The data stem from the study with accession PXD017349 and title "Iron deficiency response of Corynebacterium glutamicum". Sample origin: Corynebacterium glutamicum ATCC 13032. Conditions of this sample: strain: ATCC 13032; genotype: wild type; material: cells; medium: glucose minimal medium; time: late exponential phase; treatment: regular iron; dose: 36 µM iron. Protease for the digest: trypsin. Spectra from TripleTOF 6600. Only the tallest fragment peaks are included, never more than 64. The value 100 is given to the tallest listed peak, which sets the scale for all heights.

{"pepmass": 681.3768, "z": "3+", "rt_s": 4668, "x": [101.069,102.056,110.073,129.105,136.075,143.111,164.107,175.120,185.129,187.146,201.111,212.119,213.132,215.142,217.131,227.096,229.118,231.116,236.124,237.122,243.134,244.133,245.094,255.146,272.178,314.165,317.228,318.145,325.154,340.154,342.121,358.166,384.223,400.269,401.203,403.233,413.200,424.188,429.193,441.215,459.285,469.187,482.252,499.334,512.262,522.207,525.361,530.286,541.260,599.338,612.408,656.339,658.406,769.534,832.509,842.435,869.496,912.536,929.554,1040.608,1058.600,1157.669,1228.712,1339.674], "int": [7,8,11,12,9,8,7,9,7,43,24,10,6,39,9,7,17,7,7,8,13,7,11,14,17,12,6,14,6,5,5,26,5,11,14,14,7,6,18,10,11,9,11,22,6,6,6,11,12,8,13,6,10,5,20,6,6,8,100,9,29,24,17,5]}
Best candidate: TIIEDLEAVEPGYIVKPR (very high, 99%)
PTMs: none | Formula: C93H152N22O29 | Error: -0.5 ppm | Intensity explained: 50% | Cleavages seen: 10 of 17 | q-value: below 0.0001 | Protein: Cytosine-specific methyltransferase (Cgl1776, Q8NPN5) | Protein positions: 132-149
Ions assigned: [(175.120, "y1 +R"), (400.269, "y3 +KP"), (499.334, "y4 +V"), (612.408, "y5 +I"), (832.509, "y7 +GY"), (929.554, "y8 +P"), (1058.600, "y9 +E"), (1157.669, "y10 +V"), (1228.712, "y11 +A"), (215.142, "b2 +TI"), (255.146, "y2-NH3"), (912.536, "y8-NH3"), (1040.608, "y9-H2O"), (187.146, "a2"), (229.118, "int(DL)"), (243.134, "int(IE)"), (318.145, "int(PGY)"), (102.056, "E immonium"), (136.075, "Y immonium")]